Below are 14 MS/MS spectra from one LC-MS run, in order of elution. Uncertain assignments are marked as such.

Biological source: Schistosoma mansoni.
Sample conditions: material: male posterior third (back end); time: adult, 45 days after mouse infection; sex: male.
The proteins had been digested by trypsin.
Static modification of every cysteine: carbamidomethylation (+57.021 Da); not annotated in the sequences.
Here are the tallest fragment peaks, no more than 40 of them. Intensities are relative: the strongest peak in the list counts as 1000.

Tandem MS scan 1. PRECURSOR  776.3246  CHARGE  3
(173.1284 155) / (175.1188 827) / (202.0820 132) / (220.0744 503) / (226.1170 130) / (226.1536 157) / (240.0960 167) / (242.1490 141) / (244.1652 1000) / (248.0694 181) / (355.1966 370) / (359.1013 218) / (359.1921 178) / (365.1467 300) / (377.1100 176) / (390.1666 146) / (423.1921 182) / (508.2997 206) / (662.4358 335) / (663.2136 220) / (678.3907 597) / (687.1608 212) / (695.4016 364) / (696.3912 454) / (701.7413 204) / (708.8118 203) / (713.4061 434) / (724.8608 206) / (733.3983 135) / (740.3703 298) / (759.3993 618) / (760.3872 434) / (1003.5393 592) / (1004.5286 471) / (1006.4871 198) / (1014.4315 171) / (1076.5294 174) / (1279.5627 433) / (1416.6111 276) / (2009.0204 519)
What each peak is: 220.0744 (a2); 226.1536 (y2-H2O); 244.1652 (y2); 248.0694 (b2); 355.1966 (y3-H2O); 359.1013 (b3-H2O); 365.1467 (internal SNY); 377.1100 (b3); 708.8118 (y12++); 1279.5627 (y11); 1416.6111 (y12)
Best hit: CSESNYAVHSNSCSNKEEPK (prob. 90%)
Elemental formula: C92H143N29O38S2

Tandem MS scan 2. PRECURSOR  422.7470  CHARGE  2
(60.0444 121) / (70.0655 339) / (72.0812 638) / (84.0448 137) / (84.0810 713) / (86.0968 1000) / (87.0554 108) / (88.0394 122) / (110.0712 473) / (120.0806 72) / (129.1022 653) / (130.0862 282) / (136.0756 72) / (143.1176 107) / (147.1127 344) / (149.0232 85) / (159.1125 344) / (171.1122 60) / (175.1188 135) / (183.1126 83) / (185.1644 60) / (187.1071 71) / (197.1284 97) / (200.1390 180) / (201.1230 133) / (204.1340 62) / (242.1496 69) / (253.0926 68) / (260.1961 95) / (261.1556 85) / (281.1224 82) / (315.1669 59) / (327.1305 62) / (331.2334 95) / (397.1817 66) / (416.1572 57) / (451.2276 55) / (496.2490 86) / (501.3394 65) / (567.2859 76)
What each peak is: 60.0444 (imm(S)); 72.0812 (imm(V)); 84.0448 (imm(Q-NH3)); 84.0810 (imm(K-NH3)); 86.0968 (imm(L/I)); 129.1022 (y1-H2O); 130.0862 (y1-NH3); 147.1127 (y1); 242.1496 (internal AAV); 260.1961 (y2); 327.1305 (b4-NH3); 331.2334 (y3); 397.1817 (b5-H2O); 496.2490 (b6-H2O); 501.3394 (y5); 567.2859 (b7-H2O)
Best hit: QGSAAVALK (prob. 99%)
Elemental formula: C36H65N11O12

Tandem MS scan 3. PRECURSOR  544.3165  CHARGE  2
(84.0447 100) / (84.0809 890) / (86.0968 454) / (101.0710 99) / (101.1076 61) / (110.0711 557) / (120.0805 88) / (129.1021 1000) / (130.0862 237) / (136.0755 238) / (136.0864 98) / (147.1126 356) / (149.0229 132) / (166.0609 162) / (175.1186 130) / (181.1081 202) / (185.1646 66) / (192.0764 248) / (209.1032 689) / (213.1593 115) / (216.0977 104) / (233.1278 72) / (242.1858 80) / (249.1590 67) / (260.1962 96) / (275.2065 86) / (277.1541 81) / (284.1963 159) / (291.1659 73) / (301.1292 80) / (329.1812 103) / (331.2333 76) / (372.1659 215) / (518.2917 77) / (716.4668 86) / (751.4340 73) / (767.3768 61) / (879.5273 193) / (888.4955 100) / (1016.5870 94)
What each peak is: 84.0447 (imm(Q-NH3)); 84.0809 (imm(K-NH3)); 86.0968 (imm(L/I)); 101.0710 (imm(Q)); 101.1076 (imm(K)); 110.0711 (imm(H)); 129.1021 (y1-H2O); 130.0862 (y1-NH3); 136.0755 (imm(Y)); 147.1126 (y1); 181.1081 (a2); 209.1032 (b2); 216.0977 (internal SQ); 242.1858 (internal LK); 249.1590 (internal YL-CO); 275.2065 (y2); 277.1541 (internal YL); 301.1292 (internal HY); 329.1812 (internal LSQ); 372.1659 (b3); 716.4668 (y6); 879.5273 (y7); 1016.5870 (y8)
Best hit: AHYLSQLKK (prob. 99%)
Elemental formula: C50H82N14O13

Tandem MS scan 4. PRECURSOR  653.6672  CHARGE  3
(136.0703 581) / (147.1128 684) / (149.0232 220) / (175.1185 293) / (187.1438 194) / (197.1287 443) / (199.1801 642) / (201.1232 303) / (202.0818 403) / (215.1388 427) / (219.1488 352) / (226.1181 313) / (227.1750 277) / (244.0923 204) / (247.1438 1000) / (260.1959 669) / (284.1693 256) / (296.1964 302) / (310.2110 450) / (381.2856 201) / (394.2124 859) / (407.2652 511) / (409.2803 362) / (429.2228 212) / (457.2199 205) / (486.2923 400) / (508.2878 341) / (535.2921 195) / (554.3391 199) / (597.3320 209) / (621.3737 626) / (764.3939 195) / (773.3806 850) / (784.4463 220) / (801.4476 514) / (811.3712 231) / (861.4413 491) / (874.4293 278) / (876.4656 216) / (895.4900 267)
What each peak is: 147.1128 (y1); 260.1959 (y2); 429.2228 (a4); 457.2199 (b4); 486.2923 (y4); 811.3712 (b7)
Best hit: VGYHPQEYIEKEPELK (prob. 90%)
Elemental formula: C90H135N21O28

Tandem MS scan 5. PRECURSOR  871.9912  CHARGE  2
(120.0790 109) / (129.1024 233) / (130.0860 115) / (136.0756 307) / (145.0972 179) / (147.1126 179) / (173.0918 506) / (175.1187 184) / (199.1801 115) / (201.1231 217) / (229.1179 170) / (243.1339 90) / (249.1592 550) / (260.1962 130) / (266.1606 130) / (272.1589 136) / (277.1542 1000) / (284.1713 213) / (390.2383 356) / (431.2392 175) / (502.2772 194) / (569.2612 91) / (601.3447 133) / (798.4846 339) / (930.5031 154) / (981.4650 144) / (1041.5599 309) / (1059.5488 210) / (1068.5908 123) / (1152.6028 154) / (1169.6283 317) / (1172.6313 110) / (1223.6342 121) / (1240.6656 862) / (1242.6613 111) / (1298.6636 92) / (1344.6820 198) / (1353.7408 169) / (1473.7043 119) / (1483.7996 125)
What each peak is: 129.1024 (y1-H2O); 130.0860 (y1-NH3); 136.0756 (imm(Y)); 147.1126 (y1); 201.1231 (internal DL-CO); 229.1179 (internal DL); 249.1592 (a2); 260.1962 (y2); 277.1542 (b2); 390.2383 (b3); 798.4846 (y7); 1041.5599 (y9); 1152.6028 (y10-NH3); 1169.6283 (y10); 1223.6342 (y11-NH3); 1240.6656 (y11); 1353.7408 (y12); 1483.7996 (b13)
Best hit: LYLIAQNEPLRGDLK (prob. 99%)
Elemental formula: C79H131N21O23
Likely also present: TAVEGDIETEVVAFHK (2+), giving 173.0918 (b2); 272.1589 (b3); 284.1713 (y2); 431.2392 (y3); 502.2772 (y4); 601.3447 (y5); 930.5031 (y8); 1059.5488 (y9); 1172.6313 (y10); 1344.6820 (y12)

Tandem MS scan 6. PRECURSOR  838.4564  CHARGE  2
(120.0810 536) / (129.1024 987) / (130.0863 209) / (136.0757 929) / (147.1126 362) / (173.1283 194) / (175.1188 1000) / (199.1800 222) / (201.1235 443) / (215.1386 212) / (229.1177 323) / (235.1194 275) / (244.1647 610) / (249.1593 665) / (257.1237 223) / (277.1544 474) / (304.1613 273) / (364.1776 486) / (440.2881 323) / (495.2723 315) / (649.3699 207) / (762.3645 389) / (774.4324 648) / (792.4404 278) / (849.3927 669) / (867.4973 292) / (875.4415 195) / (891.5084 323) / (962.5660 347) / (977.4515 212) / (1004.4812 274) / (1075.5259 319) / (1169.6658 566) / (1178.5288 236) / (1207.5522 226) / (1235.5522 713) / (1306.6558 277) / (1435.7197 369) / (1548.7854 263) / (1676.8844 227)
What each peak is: 120.0810 (imm(F)); 129.1024 (y1-H2O); 130.0863 (y1-NH3); 136.0757 (imm(Y)); 147.1126 (y1); 244.1647 (y2); 249.1593 (a2); 277.1544 (b2); 440.2881 (y4); 867.4973 (y9)
Best hit: YLATVNFGPTTAPVPK (prob. 90%)
Elemental formula: C79H122N18O22

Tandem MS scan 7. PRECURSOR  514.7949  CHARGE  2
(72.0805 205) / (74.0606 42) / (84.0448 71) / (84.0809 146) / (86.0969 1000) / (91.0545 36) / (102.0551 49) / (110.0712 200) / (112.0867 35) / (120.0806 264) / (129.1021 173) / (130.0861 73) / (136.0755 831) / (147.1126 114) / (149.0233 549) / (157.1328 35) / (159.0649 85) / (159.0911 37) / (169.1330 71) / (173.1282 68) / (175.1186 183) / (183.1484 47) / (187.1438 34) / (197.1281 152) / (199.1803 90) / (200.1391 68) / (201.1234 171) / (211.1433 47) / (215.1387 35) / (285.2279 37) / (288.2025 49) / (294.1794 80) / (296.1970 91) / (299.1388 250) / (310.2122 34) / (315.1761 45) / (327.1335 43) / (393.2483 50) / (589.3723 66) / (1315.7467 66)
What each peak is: 72.0805 (imm(V)); 84.0809 (imm(K-NH3)); 86.0969 (imm(L/I)); 120.0806 (imm(F)); 129.1021 (y1-H2O); 130.0861 (y1-NH3); 136.0755 (imm(Y)); 147.1126 (y1); 169.1330 (internal PV-CO); 183.1484 (internal LP-CO); 197.1281 (internal PV); 211.1433 (internal LP); 294.1794 (y2); 296.1970 (internal PVV); 299.1388 (a2); 310.2122 (internal LPV); 327.1335 (b2); 393.2483 (y3); 589.3723 (y5)
Best hit: YYLPVVFK (prob. 99%)
Elemental formula: C54H77N9O11

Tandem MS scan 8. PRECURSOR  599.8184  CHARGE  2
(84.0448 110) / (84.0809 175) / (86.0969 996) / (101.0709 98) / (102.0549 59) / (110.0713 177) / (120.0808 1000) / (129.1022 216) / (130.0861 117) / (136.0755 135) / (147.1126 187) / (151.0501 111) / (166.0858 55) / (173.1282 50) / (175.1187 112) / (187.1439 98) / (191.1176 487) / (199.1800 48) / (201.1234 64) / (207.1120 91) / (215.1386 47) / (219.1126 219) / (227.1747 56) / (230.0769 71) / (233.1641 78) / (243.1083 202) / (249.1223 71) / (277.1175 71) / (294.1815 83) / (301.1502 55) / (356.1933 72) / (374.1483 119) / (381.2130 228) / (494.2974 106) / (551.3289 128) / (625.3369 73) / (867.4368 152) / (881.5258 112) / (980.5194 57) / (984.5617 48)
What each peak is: 84.0448 (imm(Q-NH3)); 84.0809 (imm(K-NH3)); 86.0969 (imm(L/I)); 101.0709 (imm(Q)); 120.0808 (imm(F)); 129.1022 (y1-H2O); 130.0861 (y1-NH3); 147.1126 (y1); 173.1282 (internal IS-CO); 191.1176 (a2); 201.1234 (internal IS); 219.1126 (b2); 243.1083 (internal NQ); 294.1815 (y2); 356.1933 (internal INQ); 374.1483 (internal NQM); 381.2130 (y3); 494.2974 (y4); 625.3369 (y5); 867.4368 (y7); 980.5194 (y8)
Best hit: AFINQMISFK (prob. 99%)
Elemental formula: C56H87N13O14S

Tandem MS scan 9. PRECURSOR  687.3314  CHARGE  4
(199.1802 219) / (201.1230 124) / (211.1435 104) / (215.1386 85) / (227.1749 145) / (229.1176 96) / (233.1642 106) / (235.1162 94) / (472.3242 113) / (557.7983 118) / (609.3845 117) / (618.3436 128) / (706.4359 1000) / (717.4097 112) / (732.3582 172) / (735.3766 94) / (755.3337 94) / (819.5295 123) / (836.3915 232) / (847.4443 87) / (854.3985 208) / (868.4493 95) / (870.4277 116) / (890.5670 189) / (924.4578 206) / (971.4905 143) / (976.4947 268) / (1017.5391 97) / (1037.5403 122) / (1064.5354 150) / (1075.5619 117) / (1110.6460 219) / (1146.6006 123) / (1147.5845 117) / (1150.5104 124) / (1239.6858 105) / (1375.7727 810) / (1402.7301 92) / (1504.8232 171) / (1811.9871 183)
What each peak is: 201.1230 (b2); 924.4578 (y8); 1037.5403 (y9)
Best hit: ISHNWSTM[+15.9949]VEGVQSHIGSLNWGYK (prob. 60%)

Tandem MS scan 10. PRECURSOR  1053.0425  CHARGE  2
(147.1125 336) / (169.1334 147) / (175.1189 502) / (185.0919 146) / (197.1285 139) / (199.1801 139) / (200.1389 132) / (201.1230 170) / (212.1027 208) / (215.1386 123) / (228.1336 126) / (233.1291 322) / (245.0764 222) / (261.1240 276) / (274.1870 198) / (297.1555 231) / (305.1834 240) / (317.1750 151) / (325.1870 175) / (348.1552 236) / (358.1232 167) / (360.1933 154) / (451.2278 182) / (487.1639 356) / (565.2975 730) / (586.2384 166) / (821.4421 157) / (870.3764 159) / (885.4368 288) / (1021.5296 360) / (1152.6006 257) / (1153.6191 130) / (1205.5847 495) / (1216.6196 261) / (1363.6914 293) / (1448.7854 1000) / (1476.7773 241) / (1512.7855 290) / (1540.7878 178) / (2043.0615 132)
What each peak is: 147.1125 (y1); 200.1389 (y2-H2O); 201.1230 (y2-NH3); 305.1834 (y3); 325.1870 (internal PNL); 348.1552 (internal PYS); 565.2975 (y5); 885.4368 (b7); 1152.6006 (b10-CH4SO); 1216.6196 (b10); 1476.7773 (b13-CH4SO); 1512.7855 (a13); 1540.7878 (b13)
Best hit: [+42.0106]-M[+15.9949]ERPLLSPFSPNLPYSAK (prob. 90%)
Elemental formula: C96H149N23O28S

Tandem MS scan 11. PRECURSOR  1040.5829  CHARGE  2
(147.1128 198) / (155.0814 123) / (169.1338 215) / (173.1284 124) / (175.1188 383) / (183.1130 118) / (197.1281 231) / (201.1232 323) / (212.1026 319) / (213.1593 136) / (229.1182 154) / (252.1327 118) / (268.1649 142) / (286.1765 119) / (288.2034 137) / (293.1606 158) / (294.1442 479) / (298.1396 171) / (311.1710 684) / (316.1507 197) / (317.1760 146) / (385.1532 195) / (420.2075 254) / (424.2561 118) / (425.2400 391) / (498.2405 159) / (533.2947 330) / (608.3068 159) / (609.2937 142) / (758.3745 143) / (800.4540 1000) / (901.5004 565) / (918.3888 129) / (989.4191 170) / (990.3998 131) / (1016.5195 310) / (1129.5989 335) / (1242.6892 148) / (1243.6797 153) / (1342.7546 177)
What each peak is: 147.1128 (y1); 155.0814 (internal PG); 169.1338 (internal PV-CO); 173.1284 (internal SI-CO); 183.1130 (internal SI-H2O); 197.1281 (internal PV); 201.1232 (internal SI); 212.1026 (b2); 213.1593 (internal VL); 229.1182 (internal LD); 268.1649 (internal PGI); 293.1606 (b3-H2O); 294.1442 (b3-NH3); 311.1710 (b3); 316.1507 (y3-NH3); 420.2075 (y4); 424.2561 (b4); 425.2400 (internal PVLD); 533.2947 (y5); 608.3068 (b6-H2O); 609.2937 (b6-NH3); 800.4540 (y8); 901.5004 (y9); 1016.5195 (y10); 1129.5989 (y11); 1242.6892 (y12)
Best hit: NPVLDSIVIIDTPGILSGEK (prob. 99%)
Elemental formula: C93H158N22O31

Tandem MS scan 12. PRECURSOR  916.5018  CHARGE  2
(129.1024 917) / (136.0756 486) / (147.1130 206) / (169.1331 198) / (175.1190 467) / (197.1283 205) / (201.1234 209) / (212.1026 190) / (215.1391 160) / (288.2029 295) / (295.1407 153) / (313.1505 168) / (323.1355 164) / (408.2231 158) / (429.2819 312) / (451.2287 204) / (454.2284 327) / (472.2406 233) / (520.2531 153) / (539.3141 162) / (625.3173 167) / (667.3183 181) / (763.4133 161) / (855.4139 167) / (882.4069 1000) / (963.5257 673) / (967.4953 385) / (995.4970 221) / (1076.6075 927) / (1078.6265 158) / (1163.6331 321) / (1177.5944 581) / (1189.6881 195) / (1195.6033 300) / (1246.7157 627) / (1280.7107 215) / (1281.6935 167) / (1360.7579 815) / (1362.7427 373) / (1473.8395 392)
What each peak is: 175.1190 (y1); 288.2029 (y2); 454.2284 (b4-H2O); 472.2406 (b4); 763.4133 (y6); 963.5257 (y8); 1076.6075 (y9); 1189.6881 (y10); 1246.7157 (y11); 1360.7579 (y12); 1473.8395 (y13)
Best hit: DDKLNGIISLFQAEIR (prob. 99%)
Elemental formula: C81H134N22O26

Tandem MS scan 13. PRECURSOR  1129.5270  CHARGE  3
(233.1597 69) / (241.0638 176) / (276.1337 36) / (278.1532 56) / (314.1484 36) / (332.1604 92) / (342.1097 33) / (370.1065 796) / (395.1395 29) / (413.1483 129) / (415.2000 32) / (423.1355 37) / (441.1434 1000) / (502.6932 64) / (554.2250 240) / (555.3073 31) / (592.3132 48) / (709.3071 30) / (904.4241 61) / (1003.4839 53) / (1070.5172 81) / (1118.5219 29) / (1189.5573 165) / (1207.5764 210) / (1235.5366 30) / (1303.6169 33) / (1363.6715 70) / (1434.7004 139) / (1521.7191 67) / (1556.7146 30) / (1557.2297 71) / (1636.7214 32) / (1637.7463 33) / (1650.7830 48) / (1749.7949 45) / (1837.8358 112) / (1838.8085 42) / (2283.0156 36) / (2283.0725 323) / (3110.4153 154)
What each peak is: 278.1532 (y5++); 555.3073 (y5); 904.4241 (y8); 1003.4839 (y9); 1118.5219 (y10); 1189.5573 (y11); 1749.7949 (y16)
Best hit: FLDTFTSQPLVCDLNSDMIADVYGEVSGHR (prob. 60%)

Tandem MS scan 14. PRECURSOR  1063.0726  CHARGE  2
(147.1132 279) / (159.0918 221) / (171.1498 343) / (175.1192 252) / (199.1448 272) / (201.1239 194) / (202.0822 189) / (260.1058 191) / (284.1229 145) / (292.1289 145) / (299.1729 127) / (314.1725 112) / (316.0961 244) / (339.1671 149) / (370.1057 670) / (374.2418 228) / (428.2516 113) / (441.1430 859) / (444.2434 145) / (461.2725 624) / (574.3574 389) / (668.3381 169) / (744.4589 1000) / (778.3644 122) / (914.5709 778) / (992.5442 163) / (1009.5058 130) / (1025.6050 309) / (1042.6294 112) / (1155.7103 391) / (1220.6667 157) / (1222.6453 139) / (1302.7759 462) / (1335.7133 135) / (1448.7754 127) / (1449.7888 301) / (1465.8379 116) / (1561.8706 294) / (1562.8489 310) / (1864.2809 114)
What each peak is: 147.1132 (y1); 171.1498 (a2); 199.1448 (b2); 201.1239 (internal LS); 202.0822 (internal SN); 260.1058 (internal MQ); 292.1289 (internal QY); 299.1729 (internal LQG); 314.1725 (b3); 374.2418 (y3); 428.2516 (internal LLSN); 444.2434 (y4-NH3); 461.2725 (y4); 574.3574 (y5); 744.4589 (y7); 914.5709 (y9); 1025.6050 (y10-NH3); 1042.6294 (y10); 1155.7103 (y11); 1302.7759 (y12); 1465.8379 (y13)
Best hit: VVDSMQYFLQGIGLLSNLK (prob. 99%)
Elemental formula: C97H157N23O28S